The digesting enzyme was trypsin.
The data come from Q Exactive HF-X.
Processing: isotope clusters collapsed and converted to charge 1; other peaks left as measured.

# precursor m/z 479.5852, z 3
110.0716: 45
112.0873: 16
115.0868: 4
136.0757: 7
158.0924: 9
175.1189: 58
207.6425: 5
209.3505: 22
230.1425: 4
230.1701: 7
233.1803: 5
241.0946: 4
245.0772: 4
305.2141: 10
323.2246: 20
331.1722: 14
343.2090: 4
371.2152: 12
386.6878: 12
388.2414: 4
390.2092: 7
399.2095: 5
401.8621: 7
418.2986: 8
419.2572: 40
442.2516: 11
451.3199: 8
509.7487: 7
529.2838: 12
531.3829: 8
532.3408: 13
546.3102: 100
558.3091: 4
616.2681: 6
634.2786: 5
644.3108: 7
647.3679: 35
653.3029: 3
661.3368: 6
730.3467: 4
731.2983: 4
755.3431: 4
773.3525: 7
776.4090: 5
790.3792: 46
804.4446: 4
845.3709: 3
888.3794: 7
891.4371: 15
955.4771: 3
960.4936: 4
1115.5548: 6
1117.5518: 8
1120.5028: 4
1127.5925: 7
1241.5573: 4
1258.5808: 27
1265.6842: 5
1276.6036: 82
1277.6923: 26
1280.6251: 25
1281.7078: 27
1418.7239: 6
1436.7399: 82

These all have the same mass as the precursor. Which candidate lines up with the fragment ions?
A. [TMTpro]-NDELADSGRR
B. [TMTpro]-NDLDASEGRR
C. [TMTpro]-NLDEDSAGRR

Best fit: C
In terms of matched b and y ions, the counts are 7 for A, 6 for B and 13 for C.

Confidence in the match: high, 99%
Ion assignments: y1 175.1189, y3 388.2414, y4 2+ 230.1425, y5 546.3102, y6 661.3368, y6 2+ 331.1722, y7 790.3792, y9 2+ 509.7487, b1 419.2572, b2 532.3408, b3 647.3679, b4 776.4090, b5 891.4371, y1-NH3 158.0924, y3-NH3 371.2152, y4-NH3 442.2516, y5-NH3 529.2838, y6-NH3 644.3108, y7-NH3 773.3525, y7-H2O 2+ 386.6878, y8-NH3 888.3794, precursor 1436.7399, internal-DE 245.0772, imm. R-NH3 112.0873, intact tag 305.2141